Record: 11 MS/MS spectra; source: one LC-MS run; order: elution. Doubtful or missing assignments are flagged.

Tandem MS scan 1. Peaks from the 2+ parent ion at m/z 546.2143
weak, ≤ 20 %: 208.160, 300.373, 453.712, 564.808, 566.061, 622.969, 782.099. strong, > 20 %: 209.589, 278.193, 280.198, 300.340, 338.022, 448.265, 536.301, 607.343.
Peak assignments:
  208.160 y2
  536.301 y5
  607.343 y6
  453.712 y9-H3PO4++
Top candidate: SDS(+79.97)DAEAQGK(+4.03), 40% / S(+79.97)DSDAEAQGK(+4.03), 30% / other, 30%

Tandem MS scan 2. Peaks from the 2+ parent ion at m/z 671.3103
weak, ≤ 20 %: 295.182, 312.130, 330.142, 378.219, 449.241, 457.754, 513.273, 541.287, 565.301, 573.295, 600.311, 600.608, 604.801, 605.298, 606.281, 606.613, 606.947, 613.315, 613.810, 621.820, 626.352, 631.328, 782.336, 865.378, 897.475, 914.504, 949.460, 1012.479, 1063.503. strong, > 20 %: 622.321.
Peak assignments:
  295.182 y2
  1012.479 y7
  330.142 b3
  378.219 y3-H3PO4
  541.287 y4-H3PO4
  914.504 y7-H3PO4
  457.754 y7-H3PO4++
  565.301 y9-H3PO4++
  312.130 b3-H2O
  949.460 b8-H3PO4
  1063.503 b9-H3PO4
  622.321 prec-H3PO4++
Top candidate: NSQPNR(+6.02)YT(+79.97)NR(+6.02), 98%
Modifications: a heavy SILAC label on R6, phosphorylation on T8 and a heavy SILAC label on R10; Taxon: Homo sapiens

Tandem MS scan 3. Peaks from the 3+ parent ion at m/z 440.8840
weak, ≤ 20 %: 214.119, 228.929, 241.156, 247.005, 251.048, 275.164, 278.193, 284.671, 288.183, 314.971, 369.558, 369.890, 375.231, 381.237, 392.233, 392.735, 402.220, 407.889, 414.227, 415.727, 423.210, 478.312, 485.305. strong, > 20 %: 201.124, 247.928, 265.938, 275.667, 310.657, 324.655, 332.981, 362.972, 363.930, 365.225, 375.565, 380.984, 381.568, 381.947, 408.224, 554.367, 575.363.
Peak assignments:
  278.193 y2
  365.225 y3
  478.312 y4
  575.363 y5
  288.183 y5++
  241.156 b4-H3PO4++
  324.655 b5-H3PO4++
  408.224 prec-H3PO4+++
Top candidate: S(+79.97)R(+6.02)SR(+6.02)S(+79.97)PLSPR(+6.02), 55% / SR(+6.02)S(+79.97)R(+6.02)S(+79.97)PLSPR(+6.02), 40%
Taxon: Homo sapiens

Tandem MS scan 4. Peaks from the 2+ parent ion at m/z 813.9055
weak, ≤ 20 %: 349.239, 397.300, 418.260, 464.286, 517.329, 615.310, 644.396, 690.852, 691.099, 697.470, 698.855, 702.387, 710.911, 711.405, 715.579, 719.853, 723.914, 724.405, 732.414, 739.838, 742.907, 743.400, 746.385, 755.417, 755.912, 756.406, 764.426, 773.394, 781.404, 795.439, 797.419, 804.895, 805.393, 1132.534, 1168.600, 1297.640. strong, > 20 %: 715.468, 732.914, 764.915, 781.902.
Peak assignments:
  397.300 y4
  1168.600 y11-H3PO4
  1297.640 y12-H3PO4
  698.855 y13-H3PO4++
  1132.534 b10-H3PO4
  764.915 prec-H3PO4++
  804.895 prec-H2O++
  805.393 prec-NH3++
Top candidate: K(+4.03)VELSES(+79.97)EEDK(+4.03)GGK(+4.03), 45% / K(+4.03)VELS(+79.97)ESEEDK(+4.03)GGK(+4.03), 45%
Taxon: Homo sapiens

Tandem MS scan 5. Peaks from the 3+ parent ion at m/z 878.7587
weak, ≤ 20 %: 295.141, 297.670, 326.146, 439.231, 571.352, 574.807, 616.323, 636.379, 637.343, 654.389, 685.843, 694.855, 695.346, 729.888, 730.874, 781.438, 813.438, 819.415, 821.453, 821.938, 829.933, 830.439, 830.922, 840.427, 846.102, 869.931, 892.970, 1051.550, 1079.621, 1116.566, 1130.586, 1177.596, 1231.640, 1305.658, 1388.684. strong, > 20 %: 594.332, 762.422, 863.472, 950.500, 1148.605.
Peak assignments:
  594.332 y6
  297.670 y6++
  762.422 y8
  863.472 y9
  950.500 y10
  1051.550 y11
  1148.605 y12
  574.807 y12++
  326.146 b3
  439.231 b4
  571.352 b5
  1177.596 b11
  1305.658 b12
  1130.586 y12-H2O
  1231.640 y13-H3PO4
  616.323 y13-H3PO4++
  892.970 y19-H3PO4++
  654.389 b6-H3PO4
  1079.621 b11-H3PO4
  1388.684 b13-H3PO4
  694.855 b13-H3PO4++
  846.102 prec-H3PO4+++
Top candidate: STHLK(+4.03)T(+79.97)PASGLQT(+79.97)PTSTPAPGSATR(+6.02), 90% / STHLK(+4.03)TPAS(+79.97)GLQT(+79.97)PTSTPAPGSATR(+6.02), 5%
Modifications: a SILAC label on K5, phosphorylation on T6, phosphorylation on T13 and a heavy SILAC label on R25; Taxon: Homo sapiens

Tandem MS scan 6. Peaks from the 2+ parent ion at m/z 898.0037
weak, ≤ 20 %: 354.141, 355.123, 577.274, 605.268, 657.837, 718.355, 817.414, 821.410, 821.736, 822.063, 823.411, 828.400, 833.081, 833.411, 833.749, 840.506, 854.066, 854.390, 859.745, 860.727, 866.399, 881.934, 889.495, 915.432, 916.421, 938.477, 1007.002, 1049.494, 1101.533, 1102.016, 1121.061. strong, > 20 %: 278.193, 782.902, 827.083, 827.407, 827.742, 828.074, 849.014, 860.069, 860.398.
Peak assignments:
  1101.533 b9-NH3
  657.837 b11-H2O++
  849.014 prec-H3PO4++
  889.495 prec-NH3++
Top candidate: R(+6.02)R(+6.02)AS(+79.97)QEANLLTLAQK(+4.03), 50% / R(+6.02)R(+6.02)ASQEANLLT(+79.97)LAQK(+4.03), 10% / other, 40%

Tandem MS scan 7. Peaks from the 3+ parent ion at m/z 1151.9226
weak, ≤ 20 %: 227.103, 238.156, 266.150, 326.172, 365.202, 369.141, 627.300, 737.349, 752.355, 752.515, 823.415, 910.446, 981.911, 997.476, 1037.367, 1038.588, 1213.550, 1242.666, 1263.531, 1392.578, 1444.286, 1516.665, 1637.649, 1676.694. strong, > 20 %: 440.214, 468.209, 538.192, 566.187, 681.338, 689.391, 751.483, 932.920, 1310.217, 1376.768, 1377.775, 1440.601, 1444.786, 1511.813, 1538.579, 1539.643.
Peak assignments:
  751.483 y6
  1038.588 y9
  1377.775 y12
  689.391 y12++
  1310.217 y26++
  1444.786 y29++
  566.187 b5
  369.141 b4-H3PO4
  468.209 b5-H3PO4
  737.349 b8-H3PO4
  538.192 a5
  227.103 int PE
  326.172 int VPE
  627.300 int PELATD
Top candidate: SDS(+79.97)PVPTAPTSGGPK(+4.03)PSTASAVPELATDPELEK(+4.03)K(+4.03), 40% / S(+79.97)DSPVPTAPTSGGPK(+4.03)PSTASAVPELATDPELEK(+4.03)K(+4.03), 20% / other, 40%

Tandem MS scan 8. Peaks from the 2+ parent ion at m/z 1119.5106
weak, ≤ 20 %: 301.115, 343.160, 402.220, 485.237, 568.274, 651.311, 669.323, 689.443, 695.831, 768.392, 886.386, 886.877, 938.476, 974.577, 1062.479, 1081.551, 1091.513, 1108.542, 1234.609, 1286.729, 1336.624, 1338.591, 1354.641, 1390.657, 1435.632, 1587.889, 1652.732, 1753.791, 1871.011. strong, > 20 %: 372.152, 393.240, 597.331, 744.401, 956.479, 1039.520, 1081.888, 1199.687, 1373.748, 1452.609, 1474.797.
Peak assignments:
  393.240 y4
  597.331 y6
  744.401 y7
  956.479 y9
  1452.609 y13
  1652.732 y15
  1753.791 y16
  343.160 b4
  485.237 b6
  938.476 y9-H2O
  1039.520 y10-H3PO4
  1354.641 y13-H3PO4
  568.274 b7-H2O
  669.323 b8-H2O
  768.392 b9-H2O
  301.115 int GGDA
Top candidate: IGGDAATTVNNST(+79.97)PDFGFGGQK(+4.03), 85% / IGGDAATTVNNS(+79.97)TPDFGFGGQK(+4.03), 5%
Modifications: phosphorylation on T13 and a SILAC label on K22; Taxon: Homo sapiens

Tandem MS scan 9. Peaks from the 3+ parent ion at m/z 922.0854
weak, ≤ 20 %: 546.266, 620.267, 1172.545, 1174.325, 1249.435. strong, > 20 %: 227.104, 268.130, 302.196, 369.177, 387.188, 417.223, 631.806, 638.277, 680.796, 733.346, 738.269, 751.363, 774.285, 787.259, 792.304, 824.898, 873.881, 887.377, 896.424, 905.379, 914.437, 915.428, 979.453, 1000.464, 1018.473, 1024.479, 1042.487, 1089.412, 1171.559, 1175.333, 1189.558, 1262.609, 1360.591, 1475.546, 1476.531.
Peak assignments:
  1360.591 y12
  680.796 y12++
  873.881 y16++
  792.304 b9
  905.379 b10
  1018.473 b11
  979.453 y9-H3PO4
  1262.609 y12-H3PO4
  631.806 y12-H3PO4++
  824.898 y16-H3PO4++
  774.285 b9-H2O
  887.377 b10-H2O
  1000.464 b11-H2O
  387.188 int PSTT
Top candidate: DSGSDTASAIIPSTTPSVDSDDES(+79.97)VVK(+4.03), 30% / DSGSDTASAIIPSTTPSVDS(+79.97)DDESVVK(+4.03), 25% / other, 45%

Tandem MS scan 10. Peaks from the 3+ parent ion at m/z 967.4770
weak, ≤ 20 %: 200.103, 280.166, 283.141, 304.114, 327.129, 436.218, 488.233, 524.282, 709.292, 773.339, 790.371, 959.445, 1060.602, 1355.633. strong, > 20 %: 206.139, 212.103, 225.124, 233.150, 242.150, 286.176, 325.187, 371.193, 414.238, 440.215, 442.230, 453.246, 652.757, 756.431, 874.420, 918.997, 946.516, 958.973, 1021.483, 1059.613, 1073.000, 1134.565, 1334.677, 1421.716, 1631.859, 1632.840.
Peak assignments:
  233.150 y2
  756.431 y7
  242.150 b2
  371.193 b3
  442.230 b4
  790.371 b7
  1073.000 b18++
  286.176 y3-H2O
  414.238 y4-H2O
  225.124 b2-NH3
  325.187 int PNL
  327.129 int DPN
  440.215 int LDPN
  453.246 int PNLQ
  524.282 int PNLQA
Top candidate: LQEAANYIES(+79.97)PDR(+6.02)ETILDPNLQATL, 85% / LQEAANYIESPDR(+6.02)ET(+79.97)ILDPNLQATL, 5%
Modifications: phosphorylation on S10 and a heavy SILAC label on R13; Taxon: Homo sapiens

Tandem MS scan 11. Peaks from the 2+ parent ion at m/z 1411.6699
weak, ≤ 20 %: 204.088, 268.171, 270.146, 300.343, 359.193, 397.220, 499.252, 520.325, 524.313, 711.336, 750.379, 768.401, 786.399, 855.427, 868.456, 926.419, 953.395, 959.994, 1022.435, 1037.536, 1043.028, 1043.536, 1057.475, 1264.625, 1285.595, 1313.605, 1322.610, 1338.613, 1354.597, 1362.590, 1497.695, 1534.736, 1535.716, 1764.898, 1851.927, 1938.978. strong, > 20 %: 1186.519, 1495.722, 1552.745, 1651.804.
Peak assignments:
  268.171 y2
  397.220 y3
  711.336 y6
  926.419 y8
  1057.475 y9
  1186.519 y10
  1285.595 y11
  1495.722 y13
  1552.745 y14
  1651.804 y15
  1764.898 y16
  1851.927 y17
  1938.978 y18
  359.193 b4
  1534.736 y14-H2O
  1535.716 y14-NH3
  270.146 b3-H2O
  499.252 b6-H3PO4
  786.399 b9-H3PO4
  953.395 b10-H2O
Top candidate: SSLAAS(+79.97)SSLSSIVGPLVEMNTNEAESR(+6.02), 45% / SSLAASS(+79.97)SLSSIVGPLVEMNTNEAESR(+6.02), 25% / SSLAASSS(+79.97)LSSIVGPLVEMNTNEAESR(+6.02), 20%
Taxon: Homo sapiens

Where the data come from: The sample was sourced from Homo sapiens. Conditions of this sample: strain: Jurkat (CD22BBz CAR clone) co-incubated with NALM6; material: cells; time: 15 min co-incubation; extract: phosphopeptides (TiO2 and Fe-NTA enrichment); fraction: high pH fraction 11. The digestion used trypsin. Peptides were fragmented with HCD and the spectra were recorded on Q Exactive HF-X.